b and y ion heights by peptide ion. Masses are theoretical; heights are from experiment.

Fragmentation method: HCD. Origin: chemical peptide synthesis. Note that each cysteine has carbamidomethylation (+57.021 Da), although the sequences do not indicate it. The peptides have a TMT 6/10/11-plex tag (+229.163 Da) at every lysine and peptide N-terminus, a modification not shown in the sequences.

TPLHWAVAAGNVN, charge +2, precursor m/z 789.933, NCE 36
<pre>
133.0608|3 <y(1)>
232.1292|3 <y(2)>
331.2179|7 <b(1)>
468.2687|100 <b(6)^2>
517.8029|47 <b(7)^2>
541.3547|15 <b(3)>
553.3214|28 <b(8)^2>
588.8400|9 <b(9)^2>
617.3507|8 <b(10)^2>
674.3722|5 <b(11)^2>
678.4136|29 <b(4)>
723.9064|1 <b(12)^2>
864.4929|6 <b(5)>
935.5300|9 <b(6)>
1034.5985|5 <b(7)>
1105.6356|3 <b(8)>
</pre>

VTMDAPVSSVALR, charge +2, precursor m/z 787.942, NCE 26
<pre>
175.1190|26 <y(1)>
288.2030|2 <y(2)>
329.2386|56 <b(1)>
359.2401|4 <y(3)>
430.2863|16 <b(2)>
545.3406|2 <y(5)>
561.3268|11 <b(3)>
632.3726|2 <y(6)>
676.3537|100 <b(4)>
747.3909|28 <b(5)>
828.4938|25 <y(8)>
844.4436|1 <b(6)>
899.5309|89 <y(9)>
943.5120|6 <b(7)>
1014.5579|12 <y(10)>
1030.5441|3 <b(8)>
1117.5760|4 <b(9)>
1145.5983|11 <y(11)>
1216.6445|5 <b(10)>
1246.6460|43 <y(12)>
1287.6816|8 <b(11)>
1400.7656|9 <b(12)>
</pre>

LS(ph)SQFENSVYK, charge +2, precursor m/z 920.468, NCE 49
<pre>
343.2543|100 <b(1)>
376.2757|90 <y(1)>
539.3391|48 <y(2)>
638.4075|8 <y(3)>
</pre>

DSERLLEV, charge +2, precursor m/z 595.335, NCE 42
<pre>
118.0863|14 <y(1)>
247.1288|5 <y(2)>
345.1971|67 <b(1)>
359.1901|100 <b(4)^2>
360.2129|2 <y(3)>
415.7321|17 <b(5)^2>
432.2292|33 <b(2)>
472.2741|25 <b(6)^2>
536.7955|32 <b(7)^2>
561.2718|57 <b(3)>
629.3981|22 <y(5)>
717.3729|5 <b(4)>
758.4407|6 <y(6)>
845.4727|65 <y(7)>
</pre>